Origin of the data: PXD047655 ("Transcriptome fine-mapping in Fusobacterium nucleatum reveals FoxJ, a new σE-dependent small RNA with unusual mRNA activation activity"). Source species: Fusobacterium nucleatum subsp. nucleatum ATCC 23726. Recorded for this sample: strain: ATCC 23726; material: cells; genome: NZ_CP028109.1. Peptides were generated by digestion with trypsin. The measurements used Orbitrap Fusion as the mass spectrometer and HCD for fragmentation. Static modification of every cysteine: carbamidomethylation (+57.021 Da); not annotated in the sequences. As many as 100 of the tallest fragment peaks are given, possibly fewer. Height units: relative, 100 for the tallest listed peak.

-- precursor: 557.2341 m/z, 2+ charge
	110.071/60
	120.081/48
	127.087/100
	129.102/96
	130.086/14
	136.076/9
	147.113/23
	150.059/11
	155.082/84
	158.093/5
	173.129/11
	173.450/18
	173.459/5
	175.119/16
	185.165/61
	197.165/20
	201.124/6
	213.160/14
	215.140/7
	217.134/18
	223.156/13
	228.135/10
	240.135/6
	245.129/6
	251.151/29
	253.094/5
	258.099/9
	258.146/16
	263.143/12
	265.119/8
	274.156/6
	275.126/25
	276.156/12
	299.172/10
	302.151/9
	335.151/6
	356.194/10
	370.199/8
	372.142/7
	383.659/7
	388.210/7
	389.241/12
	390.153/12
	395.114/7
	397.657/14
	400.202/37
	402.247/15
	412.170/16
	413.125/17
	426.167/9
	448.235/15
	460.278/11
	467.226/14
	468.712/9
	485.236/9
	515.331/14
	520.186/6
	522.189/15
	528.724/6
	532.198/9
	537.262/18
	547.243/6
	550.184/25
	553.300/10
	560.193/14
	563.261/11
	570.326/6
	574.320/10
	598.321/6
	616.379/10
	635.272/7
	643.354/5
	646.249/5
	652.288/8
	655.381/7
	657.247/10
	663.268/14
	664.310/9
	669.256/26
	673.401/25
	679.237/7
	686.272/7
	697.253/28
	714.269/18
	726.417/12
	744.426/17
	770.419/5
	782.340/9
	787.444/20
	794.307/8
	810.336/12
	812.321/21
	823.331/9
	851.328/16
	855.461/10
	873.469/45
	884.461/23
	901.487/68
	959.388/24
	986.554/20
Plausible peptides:
- GPFCDHHLM (very strong, 99%)
Modifications: only the fixed ones; Chemical formula: C48H68N14O13S2; Calculated monoisotopic mass: 1112.4532 Da; Mass error: +0.4 ppm; Matched intensity: 36%; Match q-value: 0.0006; Protein: Small ribosomal subunit protein uS19 (rpsS, Q8RIF9); Precursor neutral mass: 1112.454 Da; Peptide ends: one end was not made by the enzyme; Order not fixed by the main ion series: none
Fragment ions: 150.059 (y1), 263.143 (y2), 400.202 (y3), 537.262 (y4), 652.288 (y5), 812.321 (y6), 959.388 (y7), 528.724 (y8++), 155.082 (b2), 302.151 (b3), 714.269 (b6), 851.328 (b7), 426.167 (b7++), 794.307 (y6-H2O), 397.657 (y6-H2O++), 127.087 (a2), 274.156 (a3), 686.272 (a6), 823.331 (a7), 388.210 (internal-HHL), 390.153 (internal-DHH), 413.125 (internal-CDH), 520.186 (internal-PFCD), 550.184 (internal-CDHH), 560.193 (internal-FCDH), 657.247 (internal-PFCDH), 110.071 (imm(H)), 120.081 (imm(F))